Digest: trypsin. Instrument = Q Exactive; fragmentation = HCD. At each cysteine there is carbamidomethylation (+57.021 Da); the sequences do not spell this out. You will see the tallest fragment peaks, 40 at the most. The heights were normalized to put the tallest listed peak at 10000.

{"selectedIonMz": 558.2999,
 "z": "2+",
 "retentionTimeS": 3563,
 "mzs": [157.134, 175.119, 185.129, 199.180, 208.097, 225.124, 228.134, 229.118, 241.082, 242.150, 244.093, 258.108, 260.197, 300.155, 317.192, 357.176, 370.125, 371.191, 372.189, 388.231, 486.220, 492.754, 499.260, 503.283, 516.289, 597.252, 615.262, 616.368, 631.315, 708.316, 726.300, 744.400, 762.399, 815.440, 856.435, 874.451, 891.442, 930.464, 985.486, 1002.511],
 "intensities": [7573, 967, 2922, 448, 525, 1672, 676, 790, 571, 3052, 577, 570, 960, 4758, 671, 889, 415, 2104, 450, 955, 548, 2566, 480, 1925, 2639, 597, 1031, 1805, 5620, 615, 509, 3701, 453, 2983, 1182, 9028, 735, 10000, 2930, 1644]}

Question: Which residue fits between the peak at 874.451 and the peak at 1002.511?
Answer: It works out to 128.060, which fits glutamine (Q) (residue mass 128.059).

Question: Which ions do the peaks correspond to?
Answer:
| m/z | ion |
|---|---|
| 260.197 | y2+ +LK |
| 503.283 | y4+ +NE |
| 616.368 | y5+ +I |
| 874.451 | y7+ +EE |
| 1002.511 | y8+ +Q |
| 242.150 | b2+ +IQ |
| 371.191 | b3+ +E |
| 856.435 | y7-H2O+ |
| 985.486 | y8-NH3+ |
| 492.754 | y8-H2O++ |
| 225.124 | b2-NH3+ |
| 357.176 | internal-EIN |
| 486.220 | internal-EEIN |

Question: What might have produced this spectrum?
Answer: IQEEINELK - 98%
Likely interfering peptide: AIDALDQAAAR, charge 2, m/z 557.80; its peaks: y1+ 175.119, b2+ 185.129, b3+ 300.155, y3+ 317.192, y4+ 388.231, y5+ 516.289, y6+ 631.315, y7+ 744.400, y8+ 815.440, y9+ 930.464